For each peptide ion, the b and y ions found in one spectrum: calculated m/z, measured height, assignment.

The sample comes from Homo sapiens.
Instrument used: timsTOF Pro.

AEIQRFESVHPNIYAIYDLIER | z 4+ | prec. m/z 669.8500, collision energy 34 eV
304.162 : 67 <y2>; 417.246 : 556 <y3>; 530.330 : 281 <y4>; 599.304 : 904 <b10++>;
645.357 : 348 <y5>; 691.869 : 526 <y11++>; 704.852 : 1000 <b12++>; 761.394 : 489 <b13++>;
808.420 : 748 <y6>; 842.926 : 689 <b14++>; 874.442 : 393 <b7>; 878.444 : 837 <b15++>;
1074.031 : 800 <b18++>; 1197.601 : 504 <b10>; 1251.637 : 67 <b21++>; 1616.843 : 67 <y13>;
1684.844 : 67 <b14>

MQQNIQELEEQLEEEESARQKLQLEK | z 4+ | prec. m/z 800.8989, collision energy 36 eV
260.106 : 570 <b2>; 388.165 : 359 <b3>; 389.239 : 555 <y3>; 502.208 : 844 <b4>;
521.822 : 555 <y8++>; 615.292 : 1000 <b5>; 630.382 : 180 <y5>; 665.378 : 821 <y11++>;
729.899 : 641 <y12++>; 743.350 : 430 <b6>; 794.420 : 805 <y13++>; 858.942 : 742 <y14++>;
872.393 : 617 <b7>; 915.484 : 852 <y15++>; 979.513 : 727 <y16++>; 985.477 : 625 <b8>;
1044.034 : 891 <y17++>; 1108.556 : 547 <y18++>; 1114.520 : 492 <b9>; 1165.098 : 633 <y19++>;
1243.562 : 453 <b10>

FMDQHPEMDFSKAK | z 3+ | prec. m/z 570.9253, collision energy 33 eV
433.277 : 931 <y4>; 522.202 : 548 <b4>; 595.287 : 1000 <y10++>; 695.372 : 557 <y6>;
716.830 : 696 <y12++>; 782.350 : 948 <y13++>; 826.413 : 557 <y7>; 955.455 : 409 <y8>;
1052.508 : 287 <y9>

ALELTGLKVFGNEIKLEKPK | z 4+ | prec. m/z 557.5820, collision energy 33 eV
244.166 : 426 <y2>; 372.261 : 426 <y3>; 578.340 : 682 <y10++>; 614.387 : 349 <y5>;
651.874 : 1000 <y11++>; 686.877 : 620 <b13++>; 698.408 : 651 <b7>; 742.482 : 651 <y6>;
765.456 : 604 <y13++>; 901.033 : 853 <y16++>; 984.609 : 240 <y8>; 1155.673 : 163 <y10>;
1302.742 : 147 <y11>

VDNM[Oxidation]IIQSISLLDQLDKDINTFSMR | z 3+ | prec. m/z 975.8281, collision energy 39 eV
476.181 : 634 <b4>; 589.265 : 1000 <b5>; 702.349 : 183 <b6>; 734.367 : 134 <y12++>;
830.408 : 535 <b7>; 948.480 : 718 <y16++>; 983.461 : 472 <y8>; 1029.525 : 373 <b18++>;
1030.524 : 472 <b9>; 1048.538 : 584 <y18++>; 1112.568 : 584 <y19++>; 1169.110 : 676 <y20++>;
1225.652 : 662 <y21++>

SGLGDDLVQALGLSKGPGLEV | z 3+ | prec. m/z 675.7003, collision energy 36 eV
430.193 : 365 <b5>; 514.287 : 766 <y5>; 545.220 : 693 <b6>; 571.309 : 504 <y6>;
658.304 : 234 <b7>; 699.404 : 949 <y7>; 757.373 : 445 <b8>; 786.436 : 613 <y8>;
885.431 : 474 <b9>; 899.520 : 657 <y9>; 956.468 : 511 <b10>; 956.541 : 1000 <y10>;
1069.552 : 299 <b11>; 1069.625 : 606 <y11>; 1126.574 : 716 <b12>; 1140.662 : 598 <y12>

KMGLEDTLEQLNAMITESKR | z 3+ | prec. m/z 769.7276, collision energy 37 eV
390.246 : 711 <y3>; 509.250 : 653 <b9++>; 620.336 : 397 <y5>; 629.821 : 1000 <b11++>;
722.361 : 711 <b13++>; 733.420 : 570 <y6>; 775.365 : 190 <b7>; 864.461 : 347 <y7>;
874.946 : 331 <y15++>; 888.450 : 611 <b8>; 935.498 : 91 <y8>; 1017.492 : 504 <b9>;
1024.520 : 438 <y18++>; 1145.551 : 512 <b10>

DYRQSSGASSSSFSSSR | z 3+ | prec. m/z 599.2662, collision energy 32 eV
397.675 : 651 <b7++>; 435.199 : 858 <b3>; 436.215 : 226 <y4>; 466.209 : 698 <y9++>;
583.283 : 651 <y5>; 650.289 : 670 <b5>; 670.315 : 1000 <y6>; 737.321 : 434 <b6>;
757.348 : 509 <y7>; 794.343 : 217 <b7>; 840.882 : 727 <y16++>; 844.380 : 585 <y8>;
865.380 : 745 <b8>; 952.412 : 915 <b9>; 1126.476 : 490 <b11>

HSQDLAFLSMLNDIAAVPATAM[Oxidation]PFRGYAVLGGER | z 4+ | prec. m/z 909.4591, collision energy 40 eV
500.248 : 730 <b9++>; 581.268 : 590 <b5>; 679.332 : 90 <b12++>; 736.846 : 470 <b13++>;
799.373 : 210 <b7>; 828.906 : 480 <b15++>; 856.433 : 940 <y16++>; 904.959 : 740 <y17++>;
912.457 : 690 <b8>; 954.493 : 720 <y18++>; 990.012 : 760 <y19++>; 999.489 : 590 <b9>;
1025.531 : 980 <y20++>; 1082.073 : 560 <y21++>; 1130.530 : 420 <b10>; 1196.608 : 1000 <y23++>;
1418.728 : 90 <y27++>; 1640.821 : 90 <y15>

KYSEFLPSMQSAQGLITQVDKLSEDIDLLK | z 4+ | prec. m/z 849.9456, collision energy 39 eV
260.197 : 601 <y2>; 373.281 : 387 <y3>; 433.226 : 711 <b7++>; 488.308 : 382 <y4>;
508.240 : 289 <b4>; 587.340 : 613 <y10++>; 601.392 : 312 <y5>; 606.292 : 1000 <b10++>;
649.808 : 393 <b11++>; 655.309 : 370 <b5>; 685.326 : 318 <b12++>; 768.393 : 919 <b6>;
777.867 : 601 <b14++>; 808.941 : 538 <y14++>; 845.461 : 335 <y7>; 865.445 : 330 <b7>;
865.483 : 509 <y15++>; 932.494 : 289 <y8>; 950.536 : 410 <y17++>; 952.477 : 572 <b8>;
1014.565 : 543 <y18++>; 1045.578 : 301 <y9>; 1050.083 : 625 <y19++>; 1083.518 : 480 <b9>;
1093.599 : 589 <y20++>; 1157.629 : 376 <y21++>; 1211.577 : 277 <b10>; 1266.665 : 306 <y23++>;
1554.726 : 127 <b14>

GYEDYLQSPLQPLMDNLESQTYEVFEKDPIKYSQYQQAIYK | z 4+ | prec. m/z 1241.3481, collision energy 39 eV
465.162 : 430 <b4>; 622.356 : 600 <y5>; 628.225 : 1000 <b5>; 741.309 : 363 <b6>;
869.368 : 741 <b7>; 913.478 : 563 <y7>; 956.400 : 637 <b8>; 1391.648 : 519 <b12>

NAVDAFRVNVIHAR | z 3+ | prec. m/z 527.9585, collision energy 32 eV
285.156 : 400 <b3>; 383.215 : 238 <y3>; 556.328 : 434 <y9++>; 591.846 : 1000 <y10++>;
595.367 : 221 <y5>; 649.360 : 366 <y11++>; 698.894 : 668 <y12++>; 709.410 : 196 <y6>;
774.389 : 336 <b7>; 808.479 : 430 <y7>

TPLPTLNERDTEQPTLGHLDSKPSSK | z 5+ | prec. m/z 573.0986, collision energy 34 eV
321.177 : 617 <y3>; 409.245 : 607 <b4>; 418.230 : 748 <y4>; 499.767 : 691 <y9++>;
528.278 : 953 <y10++>; 569.299 : 1000 <b10++>; 748.373 : 673 <b13++>; 748.384 : 813 <y7>;
861.468 : 710 <y8>; 1055.548 : 402 <y10>

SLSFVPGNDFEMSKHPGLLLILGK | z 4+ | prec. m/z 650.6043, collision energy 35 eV
462.318 : 1000 <y9++>; 656.471 : 545 <y6>; 826.576 : 595 <y8>; 923.629 : 611 <y9>;
1033.559 : 322 <y19++>; 1060.688 : 818 <y10>